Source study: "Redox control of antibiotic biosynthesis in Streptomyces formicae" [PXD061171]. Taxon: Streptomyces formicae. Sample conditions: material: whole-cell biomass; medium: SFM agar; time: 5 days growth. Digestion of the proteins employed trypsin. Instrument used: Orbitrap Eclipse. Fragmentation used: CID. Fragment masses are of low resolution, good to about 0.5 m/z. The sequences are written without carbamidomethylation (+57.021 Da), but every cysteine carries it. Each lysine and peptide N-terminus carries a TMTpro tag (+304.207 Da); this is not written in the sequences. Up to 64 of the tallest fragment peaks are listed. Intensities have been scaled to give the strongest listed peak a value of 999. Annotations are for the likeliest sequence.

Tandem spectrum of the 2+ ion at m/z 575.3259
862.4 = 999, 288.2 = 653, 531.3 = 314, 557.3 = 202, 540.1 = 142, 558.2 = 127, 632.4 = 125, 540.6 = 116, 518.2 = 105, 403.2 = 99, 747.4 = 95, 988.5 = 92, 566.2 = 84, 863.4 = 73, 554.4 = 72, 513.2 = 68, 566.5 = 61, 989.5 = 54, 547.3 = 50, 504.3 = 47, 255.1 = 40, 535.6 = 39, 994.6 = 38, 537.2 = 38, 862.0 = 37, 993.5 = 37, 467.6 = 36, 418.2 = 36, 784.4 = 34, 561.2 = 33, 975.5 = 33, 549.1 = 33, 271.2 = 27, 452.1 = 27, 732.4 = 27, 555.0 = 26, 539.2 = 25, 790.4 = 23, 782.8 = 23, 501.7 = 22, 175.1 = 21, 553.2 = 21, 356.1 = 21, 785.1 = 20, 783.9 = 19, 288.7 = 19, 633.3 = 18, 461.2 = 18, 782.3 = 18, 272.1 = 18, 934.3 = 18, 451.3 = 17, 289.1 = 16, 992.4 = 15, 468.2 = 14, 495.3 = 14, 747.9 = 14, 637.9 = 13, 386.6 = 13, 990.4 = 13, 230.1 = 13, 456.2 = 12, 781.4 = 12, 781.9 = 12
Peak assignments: y1 +R (175.1), y2 +I (288.2), y3 +D (403.2), y4 +D (518.2), y6 +VD (732.4), b1 +I (418.2), b3 +VD (632.4), b4 +D (747.4), b5 +D (862.4), b6 +I (975.5), y2-NH3 (271.2), prec-H2O++ (566.2), b5 M+1 (863.4)
Putative peptide: IVDDDIR
Assignment confidence: 0.65
Alternative assignments: LVDDDLR [0.30]
Mass alone cannot separate the I and L versions.